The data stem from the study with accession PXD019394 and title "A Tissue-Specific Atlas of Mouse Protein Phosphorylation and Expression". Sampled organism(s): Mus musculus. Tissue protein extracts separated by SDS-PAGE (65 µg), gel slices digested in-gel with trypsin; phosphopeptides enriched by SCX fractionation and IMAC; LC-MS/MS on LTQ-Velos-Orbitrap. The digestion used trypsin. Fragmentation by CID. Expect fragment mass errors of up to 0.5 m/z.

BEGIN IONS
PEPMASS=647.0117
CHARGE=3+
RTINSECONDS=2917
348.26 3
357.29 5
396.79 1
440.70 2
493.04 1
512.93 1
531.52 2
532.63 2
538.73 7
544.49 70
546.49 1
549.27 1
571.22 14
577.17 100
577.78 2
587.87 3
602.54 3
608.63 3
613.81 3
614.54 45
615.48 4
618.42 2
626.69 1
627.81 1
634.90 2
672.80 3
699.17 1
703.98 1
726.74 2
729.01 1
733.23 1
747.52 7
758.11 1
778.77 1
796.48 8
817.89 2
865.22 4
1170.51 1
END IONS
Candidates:
  LPHPILPFSGS(ph)PEALKR | 90%
  LPHPILPFS(ph)GSPEALKR | 10%
Modified residues: phosphorylation on S11; Elemental formula: C87H140N23O25P; Calculated monoisotopic mass: 1938.0128 Da; Precursor mass error: +0.2 ppm; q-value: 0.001; Precursor neutral mass: 1938.013 Da
Fragment assignments, taking the likeliest candidate:
357.29  y6^2
440.70  y7^2
634.90  y11^2
796.48  y14^2
577.17  y15^3
348.26  b3
726.74  b13^2
747.52  y14-H3PO4^2
544.49  y15-H3PO4^3
571.22  y15-H2O^3
614.54  prec-H3PO4^3